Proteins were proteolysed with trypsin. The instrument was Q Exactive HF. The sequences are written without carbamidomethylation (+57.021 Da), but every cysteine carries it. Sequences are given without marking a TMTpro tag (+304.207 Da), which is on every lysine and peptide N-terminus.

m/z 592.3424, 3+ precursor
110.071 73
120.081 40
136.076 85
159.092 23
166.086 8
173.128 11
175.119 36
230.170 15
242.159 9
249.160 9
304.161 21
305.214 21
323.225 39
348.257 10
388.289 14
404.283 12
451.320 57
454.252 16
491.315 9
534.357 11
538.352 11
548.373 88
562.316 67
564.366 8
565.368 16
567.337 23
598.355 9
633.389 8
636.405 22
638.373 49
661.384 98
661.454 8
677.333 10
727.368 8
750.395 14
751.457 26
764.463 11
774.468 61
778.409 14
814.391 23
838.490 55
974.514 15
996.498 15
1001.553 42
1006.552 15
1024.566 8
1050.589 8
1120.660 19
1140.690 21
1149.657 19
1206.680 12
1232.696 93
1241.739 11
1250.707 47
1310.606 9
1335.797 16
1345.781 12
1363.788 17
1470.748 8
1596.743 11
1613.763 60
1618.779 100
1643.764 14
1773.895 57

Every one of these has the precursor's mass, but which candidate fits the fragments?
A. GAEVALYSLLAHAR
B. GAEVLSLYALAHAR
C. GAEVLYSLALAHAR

GAEVLYSLALAHAR, listed as C. How many b and y ions does each candidate match? 5 for A, 8 for B and 11 for C.

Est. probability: 0.99
Ion assignments: 661.384 b4 | 136.076 imm. Y | 110.071 imm. H | 562.316 b3 | 774.468 b5 | 838.490 y8 | 638.373 y6 | 1001.553 y9 | 175.119 y1 | 751.457 y7 | 567.337 y5 | 305.214 cleaved tag | 454.252 y4 | 1006.552 b7-H2O | 598.355 y11-H2O^2+ | 1024.566 b7 | 633.389 a4